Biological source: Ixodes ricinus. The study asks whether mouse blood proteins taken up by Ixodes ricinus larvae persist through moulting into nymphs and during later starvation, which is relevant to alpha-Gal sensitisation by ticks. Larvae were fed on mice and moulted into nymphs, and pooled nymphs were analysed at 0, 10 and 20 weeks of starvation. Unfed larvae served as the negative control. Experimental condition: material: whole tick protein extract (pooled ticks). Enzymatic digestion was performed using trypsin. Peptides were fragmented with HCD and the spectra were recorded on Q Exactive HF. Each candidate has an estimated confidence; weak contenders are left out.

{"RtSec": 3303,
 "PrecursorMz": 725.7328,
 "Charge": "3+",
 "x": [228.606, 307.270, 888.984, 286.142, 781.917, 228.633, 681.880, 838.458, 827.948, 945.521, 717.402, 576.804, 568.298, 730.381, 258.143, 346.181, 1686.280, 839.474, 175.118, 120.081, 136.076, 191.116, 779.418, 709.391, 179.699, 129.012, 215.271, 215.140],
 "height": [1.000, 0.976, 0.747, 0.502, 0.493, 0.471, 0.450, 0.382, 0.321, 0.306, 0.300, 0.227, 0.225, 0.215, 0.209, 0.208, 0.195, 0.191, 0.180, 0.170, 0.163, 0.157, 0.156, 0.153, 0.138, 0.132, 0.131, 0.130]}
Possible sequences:
#1 DGILTIEAPLPALEAPNRER, 0.90
PTMs: none; Elemental formula: C95H159N27O31; Theoretical neutral mass: 2174.1695 Da; Precursor error: +3.2 ppm; Share of listed intensity explained: 46%; Bonds covered: 8 of 19; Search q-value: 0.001; Residues the ladder does not order: D1-I3, P9-L10, P11-E19
Marked peaks: y1 = 175.118; int LT = 215.140; a3 = 258.143; b3 = 286.142; y10-NH3++ = 568.298; y10++ = 576.804; y12++ = 681.880; y13++ = 717.402; y14++ = 781.917; y15++ = 838.458; y16++ = 888.984; y17++ = 945.521